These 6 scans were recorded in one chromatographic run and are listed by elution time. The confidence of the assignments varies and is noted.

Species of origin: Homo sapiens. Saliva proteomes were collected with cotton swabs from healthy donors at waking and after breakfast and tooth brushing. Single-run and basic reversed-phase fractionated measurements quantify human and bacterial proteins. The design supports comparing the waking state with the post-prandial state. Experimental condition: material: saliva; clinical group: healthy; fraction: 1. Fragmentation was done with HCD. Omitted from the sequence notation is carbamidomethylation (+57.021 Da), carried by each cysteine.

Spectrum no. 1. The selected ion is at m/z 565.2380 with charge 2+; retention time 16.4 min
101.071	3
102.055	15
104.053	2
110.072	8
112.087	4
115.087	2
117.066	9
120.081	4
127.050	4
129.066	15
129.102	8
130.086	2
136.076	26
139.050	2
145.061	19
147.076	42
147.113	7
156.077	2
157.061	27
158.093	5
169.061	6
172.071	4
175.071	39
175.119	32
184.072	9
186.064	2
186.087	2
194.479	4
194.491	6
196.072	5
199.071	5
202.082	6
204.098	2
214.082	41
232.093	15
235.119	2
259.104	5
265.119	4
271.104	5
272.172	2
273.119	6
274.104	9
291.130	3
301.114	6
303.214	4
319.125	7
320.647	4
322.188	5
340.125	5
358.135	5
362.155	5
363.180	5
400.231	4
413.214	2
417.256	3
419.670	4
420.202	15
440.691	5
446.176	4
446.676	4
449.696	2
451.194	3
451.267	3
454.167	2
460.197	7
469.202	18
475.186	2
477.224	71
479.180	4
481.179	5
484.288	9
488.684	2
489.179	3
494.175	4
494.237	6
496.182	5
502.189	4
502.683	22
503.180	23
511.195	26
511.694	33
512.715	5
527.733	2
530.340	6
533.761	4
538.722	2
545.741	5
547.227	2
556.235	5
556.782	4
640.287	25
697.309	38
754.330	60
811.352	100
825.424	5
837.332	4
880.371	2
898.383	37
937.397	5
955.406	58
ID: SSGSGGGYGGGMR
Match confidence: 99%
Other contenders: none in contention
Calculated mass: 1128.4618 Da
Annotation: y9 at 811.35 | y5 at 477.22 | y8 at 754.33 | y11 at 955.41 | a2 at 147.08 | b3-H2O at 214.08 | b2 at 175.07 | y7 at 697.31 | y10 at 898.38 | y1 at 175.12 | b2-H2O at 157.06 | Imm-Y at 136.08 | y6 at 640.29 | int SG at 145.06 | y11-H2O 2+ at 469.20 | b3 at 232.09 | y4 at 420.20 | int GSG-H2O at 184.07 | int SG-CO at 117.07 | y5-NH3 at 460.20 | b4 at 319.13 | b4-H2O at 301.11 | int GSG at 202.08 | b5-H2O at 358.14 | int GSGG at 259.10 | y1-NH3 at 158.09 | y11-H2O at 937.40 | precursor-H2O 2+ at 556.24 | y12-H2O 2+ at 512.72 | y10-H2O 2+ at 440.69 | y3 at 363.18 | int SG-H2O at 127.05 | y6 2+ at 320.65 | int GGG at 172.07 | Imm-R-NH3 at 112.09 | a4 at 291.13 | Imm-M at 104.05 | a3 at 204.10 | y10 2+ at 449.70 | y10-H2O at 880.37

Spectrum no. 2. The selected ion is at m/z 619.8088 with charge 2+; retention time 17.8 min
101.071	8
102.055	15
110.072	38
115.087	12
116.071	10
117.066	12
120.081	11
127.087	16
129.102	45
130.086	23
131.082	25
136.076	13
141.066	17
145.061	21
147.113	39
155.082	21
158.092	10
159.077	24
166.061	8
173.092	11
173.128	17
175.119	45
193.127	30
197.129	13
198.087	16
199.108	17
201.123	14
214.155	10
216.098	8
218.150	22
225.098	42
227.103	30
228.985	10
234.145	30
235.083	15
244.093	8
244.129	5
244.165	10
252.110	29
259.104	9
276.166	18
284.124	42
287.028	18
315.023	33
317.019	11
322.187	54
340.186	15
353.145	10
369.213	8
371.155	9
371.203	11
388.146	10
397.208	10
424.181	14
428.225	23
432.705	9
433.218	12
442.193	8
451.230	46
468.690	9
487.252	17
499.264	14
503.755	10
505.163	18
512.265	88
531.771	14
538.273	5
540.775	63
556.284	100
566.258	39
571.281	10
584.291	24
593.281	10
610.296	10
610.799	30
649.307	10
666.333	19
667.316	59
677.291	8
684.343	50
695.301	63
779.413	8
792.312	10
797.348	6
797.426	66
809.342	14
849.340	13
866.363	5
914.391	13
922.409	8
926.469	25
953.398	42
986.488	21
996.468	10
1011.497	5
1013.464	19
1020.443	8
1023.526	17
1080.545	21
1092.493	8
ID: ASGPELQGAGHSK
Match confidence: 99%
Other contenders: none in contention
Calculated mass: 1237.6051 Da
Annotation: y6 at 556.28 | y10 2+ at 512.27 | y8 at 797.43 | y11 2+ at 540.78 | y7-NH3 at 667.32 | y7 at 684.34 | y1-H2O at 129.10 | int GPE at 284.12 | int HS at 225.10 | y1 at 147.11 | Imm-H at 110.07 | y2 at 234.15 | int PE at 227.10 | precursor-H2O 2+ at 610.80 | y9 at 926.47 | a2 at 131.08 | y12 2+ at 584.29 | b2 at 159.08 | y1-NH3 at 130.09 | y4 at 428.23 | int GP at 155.08 | int SG at 145.06 | y11 at 1080.55 | y7-H2O at 666.33 | b2-H2O at 141.07 | int PE-CO at 199.11 | y10 at 1023.53 | int GP-CO at 127.09 | b3-H2O at 198.09 | Imm-E at 102.06 | int PEL at 340.19 | b5-H2O at 424.18 | y11-H2O 2+ at 531.77 | y5 at 499.26 | int SG-CO at 117.07 | y3 at 371.20 | int GPEL at 397.21 | y10-NH3 2+ at 503.76 | int SGPE at 371.16 | b3 at 216.10 | b5 at 442.19 | Imm-Q at 101.07 | y8-H2O at 779.41 | y6-H2O at 538.27

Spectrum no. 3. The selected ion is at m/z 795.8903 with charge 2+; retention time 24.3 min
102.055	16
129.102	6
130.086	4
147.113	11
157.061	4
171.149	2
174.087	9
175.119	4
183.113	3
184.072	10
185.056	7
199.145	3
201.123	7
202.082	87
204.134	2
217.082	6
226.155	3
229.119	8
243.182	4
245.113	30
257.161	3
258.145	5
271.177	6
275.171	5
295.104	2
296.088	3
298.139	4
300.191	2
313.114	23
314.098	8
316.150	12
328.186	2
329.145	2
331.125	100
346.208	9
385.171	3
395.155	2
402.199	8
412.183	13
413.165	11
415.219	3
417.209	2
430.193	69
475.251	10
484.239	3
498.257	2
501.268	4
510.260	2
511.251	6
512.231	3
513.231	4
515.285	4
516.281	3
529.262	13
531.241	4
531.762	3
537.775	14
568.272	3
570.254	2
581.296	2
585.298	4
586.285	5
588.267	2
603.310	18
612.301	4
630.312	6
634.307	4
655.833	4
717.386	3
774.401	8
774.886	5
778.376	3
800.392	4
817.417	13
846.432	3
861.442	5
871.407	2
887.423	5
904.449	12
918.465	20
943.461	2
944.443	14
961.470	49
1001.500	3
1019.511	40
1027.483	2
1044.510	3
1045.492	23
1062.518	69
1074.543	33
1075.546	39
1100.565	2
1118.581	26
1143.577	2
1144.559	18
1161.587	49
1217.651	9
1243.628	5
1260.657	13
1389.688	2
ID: NSEVVTGSGR[Deamidated]QEAQK
Match confidence: 65%
Other contenders: NSEVVTGSGRQ[Deamidated]EAQK (prob. 35%)
Positional isomers that this scan does not fully resolve.
Annotation (top candidate): b3 at 331.13 | b2 at 202.08 | b4 at 430.19 | y10 at 1062.52 | y11 at 1161.59 | y9 at 961.47 | y10-NH3 at 1045.49 | b3-H2O at 313.11 | y11-NH3 at 1144.56 | y5 at 603.31 | Imm-E at 102.06 | y9-NH3 at 944.44 | b5 at 529.26 | y12 at 1260.66 | y7 at 817.42 | b4-H2O at 412.18 | y8 at 904.45 | int SEV at 316.15 | y1 at 147.11 | b4-NH3 at 413.17 | b2-H2O at 184.07 | y4 at 475.25 | a2 at 174.09 | y3 at 346.21 | a4 at 402.20 | b3-NH3 at 314.10 | int EV at 229.12 | int VT at 201.12 | b2-NH3 at 185.06 | y1-H2O at 129.10 | b5-H2O at 511.25 | int SE at 217.08 | b6 at 630.31 | y5-NH3 at 586.29 | y12-NH3 at 1243.63 | y8-NH3 at 887.42 | y2-NH3 at 258.15 | y2 at 275.17 | a5 at 501.27 | y1-NH3 at 130.09 | y7-NH3 at 800.39 | b6-H2O at 612.30 | int SEV-H2O at 298.14 | y5-H2O at 585.30 | int VV at 199.15 | b5-NH3 at 512.23 | y10-H2O at 1044.51 | y2-H2O at 257.16 | y10 2+ at 531.76 | int SEVV at 415.22 | int VT-H2O at 183.11 | y13 at 1389.69 | int VV-CO at 171.15 | y9-H2O at 943.46 | int EVV at 328.19 | y11-H2O at 1143.58 | int QEA at 329.15 | int VVT at 300.19 | y11 2+ at 581.30

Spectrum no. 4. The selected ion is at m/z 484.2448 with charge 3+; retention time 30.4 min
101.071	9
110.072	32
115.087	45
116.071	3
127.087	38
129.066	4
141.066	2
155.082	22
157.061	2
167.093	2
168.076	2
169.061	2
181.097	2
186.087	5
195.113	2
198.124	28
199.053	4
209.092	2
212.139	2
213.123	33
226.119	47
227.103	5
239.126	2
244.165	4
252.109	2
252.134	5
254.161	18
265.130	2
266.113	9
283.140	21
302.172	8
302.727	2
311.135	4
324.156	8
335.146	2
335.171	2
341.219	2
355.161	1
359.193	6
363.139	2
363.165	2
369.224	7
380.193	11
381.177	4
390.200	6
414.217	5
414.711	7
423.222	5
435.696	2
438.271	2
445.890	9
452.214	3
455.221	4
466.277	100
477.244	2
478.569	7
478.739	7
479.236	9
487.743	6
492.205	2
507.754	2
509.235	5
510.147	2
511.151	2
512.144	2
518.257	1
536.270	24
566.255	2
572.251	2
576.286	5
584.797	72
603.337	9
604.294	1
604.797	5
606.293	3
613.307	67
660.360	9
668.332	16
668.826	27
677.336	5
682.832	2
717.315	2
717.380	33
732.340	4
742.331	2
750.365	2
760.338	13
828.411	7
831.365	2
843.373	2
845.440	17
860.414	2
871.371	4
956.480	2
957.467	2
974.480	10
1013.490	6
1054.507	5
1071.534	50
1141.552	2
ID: PQGPPQ[Deamidated]QGGHPRPP
Match confidence: 99%
Other contenders: none in contention
Calculated mass: 1449.7113 Da
Annotation: y4 at 466.28 | y11 2+ at 584.80 | y12 2+ at 613.31 | y10 at 1071.53 | b2 at 226.12 | int GP-CO at 127.09 | y2 at 213.12 | y7 at 717.38 | Imm-H at 110.07 | a2 at 198.12 | y13-NH3 2+ at 668.83 | y10 2+ at 536.27 | int GP at 155.08 | b3 at 283.14 | int PR at 254.16 | y8 at 845.44 | b13 2+ at 668.33 | b4 at 380.19 | y9 at 974.48 | b3-NH3 at 266.11 | Imm-Q at 101.07 | y6 at 660.36 | y9-NH3 2+ at 479.24 | y5 at 603.34 | y5 2+ at 302.17 | int PPQ[Deamidated] at 324.16 | y8-NH3 2+ at 414.71 | precursor-NH3 3+ at 478.57 | y3 at 369.22 | y8-NH3 at 828.41 | y11 3+ at 390.20 | y9 2+ at 487.74 | y7 2+ at 359.19 | y10-NH3 at 1054.51 | int QG at 186.09 | int PPQ[Deamidated]QG at 509.24 | y13 2+ at 677.34 | y12-NH3 2+ at 604.80 | int GPP at 252.13 | y8 2+ at 423.22 | y11-NH3 2+ at 576.29 | int PQ[Deamidated] at 227.10 | int GPPQ[Deamidated] at 381.18 | b6 at 606.29 | int PPQ[Deamidated]Q at 452.21 | y1 at 116.07 | b9-NH3 at 831.37 | b2-NH3 at 209.09 | y2-H2O at 195.11 | int PPQ[Deamidated]QGG at 566.26 | b4-NH3 at 363.17 | b7-NH3 at 717.32 | int GGH at 252.11 | b3-H2O at 265.13 | b5 at 477.24 | int PQ[Deamidated]Q at 355.16

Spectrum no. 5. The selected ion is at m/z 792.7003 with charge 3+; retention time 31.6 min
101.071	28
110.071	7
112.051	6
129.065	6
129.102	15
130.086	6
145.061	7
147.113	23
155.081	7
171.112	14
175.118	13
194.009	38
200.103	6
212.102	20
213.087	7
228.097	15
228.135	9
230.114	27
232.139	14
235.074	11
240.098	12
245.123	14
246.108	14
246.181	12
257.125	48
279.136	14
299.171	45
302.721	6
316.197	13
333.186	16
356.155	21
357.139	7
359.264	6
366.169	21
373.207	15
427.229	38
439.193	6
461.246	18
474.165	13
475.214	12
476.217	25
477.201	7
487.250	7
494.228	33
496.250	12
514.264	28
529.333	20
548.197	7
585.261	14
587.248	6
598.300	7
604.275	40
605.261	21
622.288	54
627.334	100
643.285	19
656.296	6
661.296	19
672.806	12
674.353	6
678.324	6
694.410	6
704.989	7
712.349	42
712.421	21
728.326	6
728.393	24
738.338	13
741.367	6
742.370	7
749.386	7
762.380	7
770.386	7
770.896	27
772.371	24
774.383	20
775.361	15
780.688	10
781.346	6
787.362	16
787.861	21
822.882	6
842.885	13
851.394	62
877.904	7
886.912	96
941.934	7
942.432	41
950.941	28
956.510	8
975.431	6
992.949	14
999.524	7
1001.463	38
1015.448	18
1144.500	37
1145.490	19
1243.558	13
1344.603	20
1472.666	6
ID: SGTQTQAGATQTVEQDSSHQTGR picked at isotope +1
Match confidence: 90%
Other contenders: none in contention
Calculated mass: 2374.0745 Da
Annotation: y17 2+ at 886.91 | y16 2+ at 851.39 | y11 2+ at 622.29 | int QAG at 257.13 | y18-NH3 2+ at 942.43 | y19 2+ at 1001.46 | y10 at 1144.50 | y18 2+ at 950.94 | Imm-Q at 101.07 | int GAT at 230.11 | y7 at 772.37 | y14 2+ 13C at 787.86 | b4-H2O at 356.16 | int GAT-H2O at 212.10 | y12 at 1344.60 | y9 at 1015.45 | y4 at 461.25 | y14 2+ at 787.36 | y3 at 333.19 | b3-H2O at 228.10 | b3 at 246.11 | y19-NH3 2+ at 992.95 | y2 at 232.14 | b6-H2O at 585.26 | y1 at 175.12 | y16-NH3 2+ at 842.89 | y11 at 1243.56 | y12 2+ at 672.81 | b5 at 475.21 | b4-NH3 at 357.14 | y5 at 598.30 | b2 at 145.06 | y17-H2O 2+ at 877.90 | Imm-H at 110.07 | y18-H2O 2+ at 941.93 | y15 2+ at 822.88 | b7-H2O at 656.30 | y13 at 1472.67 | int AGA at 200.10 | y13-NH3 2+ at 728.33

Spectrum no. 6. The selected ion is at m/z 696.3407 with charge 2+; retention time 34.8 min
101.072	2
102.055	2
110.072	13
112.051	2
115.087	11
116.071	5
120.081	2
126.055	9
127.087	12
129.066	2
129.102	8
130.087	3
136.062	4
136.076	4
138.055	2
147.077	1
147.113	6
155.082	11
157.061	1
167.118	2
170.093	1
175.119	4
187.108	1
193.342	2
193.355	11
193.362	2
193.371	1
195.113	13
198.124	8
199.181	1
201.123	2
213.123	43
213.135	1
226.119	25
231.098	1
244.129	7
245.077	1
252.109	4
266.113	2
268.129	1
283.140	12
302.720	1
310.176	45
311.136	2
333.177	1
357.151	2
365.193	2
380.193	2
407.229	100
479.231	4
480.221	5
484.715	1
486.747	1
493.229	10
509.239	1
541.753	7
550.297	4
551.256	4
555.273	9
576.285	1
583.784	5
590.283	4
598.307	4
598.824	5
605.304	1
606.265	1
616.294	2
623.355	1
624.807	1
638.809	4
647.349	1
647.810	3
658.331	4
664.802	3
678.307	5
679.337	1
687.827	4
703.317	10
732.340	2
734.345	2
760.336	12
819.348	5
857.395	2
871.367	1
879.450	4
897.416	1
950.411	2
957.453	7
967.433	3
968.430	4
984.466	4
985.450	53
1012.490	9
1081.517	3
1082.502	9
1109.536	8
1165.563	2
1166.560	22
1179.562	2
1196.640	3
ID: PQGPPQQ[Deamidated]GGHPPPP
Match confidence: 90%
Other contenders: PQGPPQ[Deamidated]QGGHPPPP (prob. 5%)
Positional isomers that this scan does not fully resolve.
Calculated mass: 1390.6630 Da
Annotation (top candidate): y4 at 407.23 | b10 at 985.45 | y3 at 310.18 | y2 at 213.12 | b2 at 226.12 | y12 at 1166.56 | y2-H2O at 195.11 | Imm-H at 110.07 | b3 at 283.14 | int GP-CO at 127.09 | int GP at 155.08 | b10 2+ at 493.23 | y10 at 1012.49 | b11 at 1082.50 | y11 2+ at 555.27 | a2 at 198.12 | y11 at 1109.54 | b11 2+ at 541.75 | a10 at 957.45 | y1 at 116.07 | y12 2+ at 583.78 | b13 2+ at 638.81 | b10-NH3 at 968.43 | b12 2+ at 590.28 | int GGH at 252.11 | precursor-NH3 2+ at 687.83 | y7 at 658.33 | b10-H2O at 967.43 | y13 2+ at 647.81 | Imm-Q at 101.07 | b7 at 734.35 | b4 at 380.19 | b12 at 1179.56 | b3-NH3 at 266.11 | int PPQQ[Deamidated]G at 509.24 | b10-NH3 2+ at 484.72 | b6 at 605.30 | int PQQ[Deamidated]GGH at 606.27